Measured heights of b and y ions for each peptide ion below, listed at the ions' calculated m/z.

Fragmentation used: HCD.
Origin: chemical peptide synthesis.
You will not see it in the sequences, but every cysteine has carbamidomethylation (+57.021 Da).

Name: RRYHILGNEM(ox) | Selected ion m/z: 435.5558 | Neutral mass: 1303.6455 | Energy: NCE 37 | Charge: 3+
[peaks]
- 505.786	10000 [b8 2+]
- 166.053	5000 [y1]
- 307.169	4099 [b4 2+]
- 448.764	3501 [b7 2+]
- 363.712	3301 [b5 2+]
- 420.254	2500 [b6 2+]
- 570.307	1100 [b9 2+]
- 613.332	900 [b4]
- 476.273	500 [b3]
- 157.108	300 [b2 2+]
- 313.210	300 [b2]
- 726.416	300 [b5]
- 896.521	200 [b7]

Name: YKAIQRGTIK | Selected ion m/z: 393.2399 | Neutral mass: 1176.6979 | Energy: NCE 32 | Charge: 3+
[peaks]
- 443.777	10000 [y8 2+]
- 147.113	5498 [y1]
- 702.426	4600 [y6]
- 507.825	4399 [y9 2+]
- 886.547	3701 [y8]
- 815.510	2600 [y7]
- 408.259	2400 [y7 2+]
- 260.197	1000 [y2]
- 292.166	1000 [b2]
- 363.203	700 [b3]
- 351.716	600 [y6 2+]
- 459.761	600 [b8 2+]
- 418.266	500 [y4]
- 918.516	300 [b8]

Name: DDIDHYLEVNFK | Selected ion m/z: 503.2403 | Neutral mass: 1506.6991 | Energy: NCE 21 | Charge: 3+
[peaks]
- 639.330	10000 [y10 2+]
- 582.788	5400 [y9 2+]
- 231.061	2400 [b2]
- 636.335	2000 [y5]
- 696.843	1400 [y11 2+]
- 507.293	1200 [y4]
- 525.274	800 [y8 2+]
- 408.224	500 [y3]
- 759.294	500 [b6]
- 749.419	400 [y6]
- 912.483	300 [y7]
- 254.150	200 [y4 2+]
- 344.145	200 [b3]
- 436.693	200 [b7 2+]
- 501.214	200 [b8 2+]
- 596.231	200 [b5]
- 872.378	200 [b7]
- 294.181	100 [y2]
- 1001.421	100 [b8]

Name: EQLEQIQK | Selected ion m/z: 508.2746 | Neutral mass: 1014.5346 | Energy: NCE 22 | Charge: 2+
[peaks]
- 758.441	10000 [y6]
- 645.357	7402 [y5]
- 516.314	6499 [y4]
- 147.113	6001 [y1]
- 443.753	5400 [y7 2+]
- 258.108	3899 [b2]
- 275.171	2900 [y2]
- 379.724	2400 [y6 2+]
- 388.255	2200 [y3]
- 371.193	1200 [b3]
- 869.436	700 [b7]

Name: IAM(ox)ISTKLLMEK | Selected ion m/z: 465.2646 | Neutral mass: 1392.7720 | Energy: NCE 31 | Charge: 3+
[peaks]
- 640.851	10000 [y11 2+]
- 605.333	5098 [y10 2+]
- 185.128	2500 [b2]
- 949.539	2200 [y8]
- 147.113	1899 [y1]
- 531.815	1400 [y9 2+]
- 1062.623	1400 [y9]
- 407.196	1000 [y3]
- 633.364	1000 [y5]
- 276.155	900 [y2]
- 332.164	900 [b3]
- 494.299	800 [b9 2+]
- 475.273	700 [y8 2+]
- 520.280	700 [y4]
- 862.507	700 [y7]
- 761.459	600 [y6]
- 381.215	500 [b7 2+]
- 874.507	400 [b8]
- 317.186	300 [y5 2+]
- 431.757	200 [y7 2+]

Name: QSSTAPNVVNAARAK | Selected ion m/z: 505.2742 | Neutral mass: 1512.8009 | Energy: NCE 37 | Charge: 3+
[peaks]
- 630.368	10000 [y6]
- 729.437	5898 [y7]
- 520.304	3000 [y10 2+]
- 516.325	2300 [y5]
- 828.505	1801 [y8]
- 445.288	1200 [y4]
- 1039.601	1200 [y10]
- 942.548	1100 [y9]
- 686.310	1000 [b7]
- 365.222	800 [y7 2+]
- 147.113	700 [y1]
- 475.215	700 [b5]
- 555.823	700 [y11 2+]
- 216.098	400 [b2]
- 374.251	300 [y3]
- 471.778	300 [y9 2+]
- 218.150	200 [y2]
- 315.688	200 [y6 2+]
- 258.666	100 [y5 2+]

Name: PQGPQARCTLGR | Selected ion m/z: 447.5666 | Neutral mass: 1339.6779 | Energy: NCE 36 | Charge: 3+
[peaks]
- 558.291	10000 [y10 2+]
- 622.320	6401 [y11 2+]
- 226.119	2100 [b2]
- 529.780	1899 [y9 2+]
- 175.119	1700 [y1]
- 606.303	1600 [y5]
- 283.140	1400 [b3]
- 446.272	700 [y4]
- 232.140	600 [y2]
- 345.224	600 [y3]
- 417.224	600 [y7 2+]
- 481.253	300 [y8 2+]

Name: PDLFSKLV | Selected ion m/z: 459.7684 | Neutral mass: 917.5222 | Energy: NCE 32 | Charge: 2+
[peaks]
- 213.087	10000 [b2]
- 326.171	4800 [b3]
- 359.265	2300 [y3]
- 231.170	2200 [y2]
- 593.366	2200 [y5]
- 821.477	2200 [y7]
- 446.297	2100 [y4]
- 688.366	1899 [b6]
- 706.450	1700 [y6]
- 401.229	1500 [b7 2+]
- 118.086	1400 [y1]
- 560.271	1300 [b5]
- 473.239	1200 [b4]
- 344.687	600 [b6 2+]

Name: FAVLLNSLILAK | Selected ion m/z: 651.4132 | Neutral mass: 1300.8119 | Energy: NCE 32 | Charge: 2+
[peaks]
- 219.113	10000 [b2]
- 871.561	6899 [y8]
- 984.645	5400 [y9]
- 318.181	5098 [b3]
- 758.477	4800 [y7]
- 1083.714	2200 [y10]
- 331.234	1899 [y3]
- 444.318	1300 [y4]
- 644.434	1300 [y6]
- 431.265	1100 [b4]
- 218.150	1000 [y2]
- 147.113	600 [y1]
- 557.402	500 [y5]
- 1154.751	500 [y11]
- 492.826	100 [y9 2+]
- 544.349	100 [b5]

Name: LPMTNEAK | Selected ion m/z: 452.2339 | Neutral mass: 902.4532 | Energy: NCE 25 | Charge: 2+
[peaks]
- 395.692	10000 [y7 2+]
- 790.376	2300 [y7]
- 693.324	2200 [y6]
- 562.283	900 [y5]
- 218.150	600 [y2]
- 211.144	500 [b2]
- 686.318	300 [b6]
- 147.113	200 [y1]
- 443.232	200 [b4]
- 347.165	100 [y6 2+]
- 461.235	100 [y4]

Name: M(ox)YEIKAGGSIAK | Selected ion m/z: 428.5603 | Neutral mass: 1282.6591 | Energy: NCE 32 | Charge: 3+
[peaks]
- 603.346	10000 [y7]
- 532.309	8599 [y6]
- 147.113	6099 [y1]
- 218.150	6099 [y2]
- 366.224	3999 [y8 2+]
- 440.149	2400 [b3]
- 311.106	2300 [b2]
- 731.441	2200 [y8]
- 475.287	2000 [y5]
- 422.766	1700 [y9 2+]
- 331.234	1200 [y3]
- 568.819	1200 [y11 2+]
- 487.287	1000 [y10 2+]
- 418.266	900 [y4]
- 844.525	500 [y9]
- 302.177	300 [y7 2+]
- 553.233	300 [b4]
- 209.637	200 [y4 2+]
- 953.440	200 [b9]

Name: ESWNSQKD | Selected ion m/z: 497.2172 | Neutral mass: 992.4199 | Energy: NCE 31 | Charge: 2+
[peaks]
- 591.273	10000 [y5]
- 477.230	7900 [y4]
- 262.140	6899 [y2]
- 777.353	5000 [y6]
- 134.045	1899 [y1]
- 217.082	1700 [b2]
- 390.198	1600 [y3]
- 864.385	1600 [y7]
- 389.180	1500 [y6 2+]

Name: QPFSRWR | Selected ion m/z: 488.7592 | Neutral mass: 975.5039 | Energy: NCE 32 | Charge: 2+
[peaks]
- 424.730	10000 [y6 2+]
- 175.119	9263 [y1]
- 361.198	5474 [y2]
- 401.703	3894 [b6 2+]
- 751.400	3789 [y5]
- 802.399	3369 [b6]
- 604.331	2211 [y4]
- 848.453	2211 [y6]
- 376.204	2106 [y5 2+]
- 302.669	842 [y4 2+]
- 616.320	842 [b5]
- 226.119	526 [b2]
- 308.664	421 [b5 2+]